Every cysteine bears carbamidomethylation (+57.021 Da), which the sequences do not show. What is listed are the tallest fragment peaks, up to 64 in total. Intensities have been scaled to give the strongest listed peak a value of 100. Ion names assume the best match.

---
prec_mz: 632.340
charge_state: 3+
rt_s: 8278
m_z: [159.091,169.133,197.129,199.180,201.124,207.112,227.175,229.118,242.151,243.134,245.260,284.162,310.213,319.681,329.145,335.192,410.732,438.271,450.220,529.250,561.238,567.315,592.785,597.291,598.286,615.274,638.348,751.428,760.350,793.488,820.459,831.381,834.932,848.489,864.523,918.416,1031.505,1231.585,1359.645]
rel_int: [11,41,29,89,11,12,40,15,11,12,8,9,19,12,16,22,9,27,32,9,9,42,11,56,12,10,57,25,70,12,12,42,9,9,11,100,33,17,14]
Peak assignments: y8+ (918.416); a2+ (199.180); y6+ (760.350); int. PVLQEA (638.348); y5+ (597.291); int. PVLQE (567.315); y7+ (831.381); int. PV-CO (169.133); b2+ (227.175); y9+ (1031.505); y4+ (450.220); int. PV (197.129); int. PVLQ (438.271); y3+ (335.192); int. LPV (310.213); y11+ (1231.585); int. QEA (329.145); y12+ (1359.645); b7+ (793.488); int. LQ (242.151); b8+ (864.523); int. LS (201.124); y15++ (834.932)
Best candidate: LLPVLQEALSAYFDSTK
Certainty: 0.99
Could also be: none
PTMs: none
Theoretical neutral mass: 1894.0088 Da
Bonds covered: 11 of 16
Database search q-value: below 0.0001
Order taken from the database: P3-L5, S15-K17

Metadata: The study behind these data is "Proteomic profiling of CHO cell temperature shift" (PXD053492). Material from Cricetulus griseus was analysed. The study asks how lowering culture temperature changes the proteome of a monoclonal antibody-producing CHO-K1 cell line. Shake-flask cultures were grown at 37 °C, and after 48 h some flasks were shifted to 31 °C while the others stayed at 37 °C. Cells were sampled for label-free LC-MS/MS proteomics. Recorded for this sample: strain: CHO-K1 (monoclonal antibody producing); material: cells; medium: SFM-II; treatment: temperature shift to 31 °C. enzyme=trypsin. MS/MS on Orbitrap Eclipse, fragmentation by HCD.